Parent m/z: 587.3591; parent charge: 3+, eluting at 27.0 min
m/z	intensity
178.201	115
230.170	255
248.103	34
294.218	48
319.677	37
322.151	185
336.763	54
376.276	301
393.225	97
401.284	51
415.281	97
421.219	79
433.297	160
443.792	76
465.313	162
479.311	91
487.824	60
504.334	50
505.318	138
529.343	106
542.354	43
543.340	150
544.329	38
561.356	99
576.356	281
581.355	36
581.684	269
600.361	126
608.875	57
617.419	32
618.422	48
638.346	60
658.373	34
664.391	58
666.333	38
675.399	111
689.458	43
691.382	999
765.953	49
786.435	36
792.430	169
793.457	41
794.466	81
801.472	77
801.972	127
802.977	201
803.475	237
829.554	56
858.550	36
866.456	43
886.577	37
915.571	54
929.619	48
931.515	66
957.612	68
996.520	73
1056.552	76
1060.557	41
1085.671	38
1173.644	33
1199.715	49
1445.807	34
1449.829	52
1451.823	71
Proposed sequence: [TMT6plex]-K[TMT6plex]IEGAQNQGK[TMT6plex] (99%)
Modified residues: a TMT 6/10/11-plex tag on the N-terminus, a TMT 6/10/11-plex tag on K1 and a TMT 6/10/11-plex tag on K10
Chemical formula: C68[13C]12H137N18[15N]3O22
Calculated monoisotopic mass: 1759.0561 Da
Precursor mass error: -0.3 ppm
Explained intensity: 37%
Backbone bonds with an ion: 9 of 9
Observed mass: 1759.055 Da
Identified fragments: 376.276: y1, 433.297: y2, 561.356: y3, 675.399: y4, 931.515: y7, 1060.557: y8, 1173.644: y9, 294.218: b1++, 829.554: b3, 415.281: b3++, 886.577: b4, 443.792: b4++, 957.612: b5, 479.311: b5++, 1085.671: b6, 543.340: b6++, 1199.715: b7, 600.361: b7++, 664.391: b8++, 544.329: y3-NH3, 658.373: y4-NH3, 786.435: y5-NH3, 929.619: a5, 581.355: precursor-H2O+++, 581.684: precursor-NH3+++, 230.170: tag ion

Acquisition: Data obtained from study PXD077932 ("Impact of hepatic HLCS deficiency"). Material from Mus musculus was analysed. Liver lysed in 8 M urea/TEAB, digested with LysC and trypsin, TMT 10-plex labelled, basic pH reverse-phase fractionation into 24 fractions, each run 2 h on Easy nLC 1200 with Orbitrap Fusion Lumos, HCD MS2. Experimental condition: run type: fraction series; material: liver; genotype: Hlcs floxed; time: 24 h fasted; tmt mix: eGFP-injected control and iCre-injected Hlcs liver knockout; fraction: 8. Proteolysis was carried out with trypsin. The fragmentation method was HCD, and the measurements were made on Orbitrap Fusion Lumos.